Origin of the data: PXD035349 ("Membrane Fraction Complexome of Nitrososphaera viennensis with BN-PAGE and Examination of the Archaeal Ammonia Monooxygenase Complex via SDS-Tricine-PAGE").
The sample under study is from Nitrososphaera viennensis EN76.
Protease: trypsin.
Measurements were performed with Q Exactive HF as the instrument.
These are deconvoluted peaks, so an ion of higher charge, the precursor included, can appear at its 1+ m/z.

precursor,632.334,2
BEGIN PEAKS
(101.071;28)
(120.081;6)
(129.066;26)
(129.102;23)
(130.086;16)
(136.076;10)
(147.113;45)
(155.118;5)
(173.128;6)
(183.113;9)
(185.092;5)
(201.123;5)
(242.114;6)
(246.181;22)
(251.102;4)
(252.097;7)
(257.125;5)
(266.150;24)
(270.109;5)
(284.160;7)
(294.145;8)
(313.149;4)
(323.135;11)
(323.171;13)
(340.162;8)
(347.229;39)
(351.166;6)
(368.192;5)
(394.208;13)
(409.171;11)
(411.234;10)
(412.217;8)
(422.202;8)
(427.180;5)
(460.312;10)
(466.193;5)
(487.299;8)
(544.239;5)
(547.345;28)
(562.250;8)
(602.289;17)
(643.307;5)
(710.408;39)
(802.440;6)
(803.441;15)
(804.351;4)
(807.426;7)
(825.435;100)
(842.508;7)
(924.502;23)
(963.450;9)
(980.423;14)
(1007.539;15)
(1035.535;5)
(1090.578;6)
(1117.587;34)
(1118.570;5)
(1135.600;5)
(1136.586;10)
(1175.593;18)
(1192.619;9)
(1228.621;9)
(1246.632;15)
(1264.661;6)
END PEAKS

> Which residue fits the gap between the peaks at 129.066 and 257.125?
Gap of 128.059 observed, consistent with residue mass 128.059 for glutamine (Q).

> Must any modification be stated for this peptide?
Yes, the peptide has dehydration on T4.

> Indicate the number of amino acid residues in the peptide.
Length: 12 residues.

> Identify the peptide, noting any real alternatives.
{"AGQT[-18.0106]VDYSITVK": "90%"}

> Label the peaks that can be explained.
y7+ at 825.435 | y1+ at 147.113 | y3+ at 347.229 | y6+ at 710.408 | y10-H2O+ at 1117.587 | y5+ at 547.345 | a2+ at 101.071 | b2+ at 129.066 | y1-H2O+ at 129.102 | y8+ at 924.502 | y2+ at 246.181 | y11-NH3+ at 1175.593 | y1-NH3+ at 130.086 | y9+ at 1007.539 | b4-NH3+ at 323.135 | y4+ at 460.312 | imm Y at 136.076 | internal T[-18.0106]V at 183.113 | y11+ at 1192.619 | b5-NH3+ at 422.202 | b4+ at 340.162 | y7-H2O+ at 807.426 | internal SI-CO at 173.128 | internal GQT[-18.0106]V at 368.192 | y10+ at 1135.600 | y10-NH3+ at 1118.570 | internal SI at 201.123 | b3+ at 257.125 | internal T[-18.0106]V-CO at 155.118 | internal YS at 251.102 | b8+ at 804.351

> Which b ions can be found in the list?
b2, b3, b4 and b8.

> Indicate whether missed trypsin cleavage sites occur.
No.

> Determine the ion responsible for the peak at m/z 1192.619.
m/z: 1192.619 | Ion: y11+ | Description: the last 11 residues (GQTVDYSITVK), charge 1+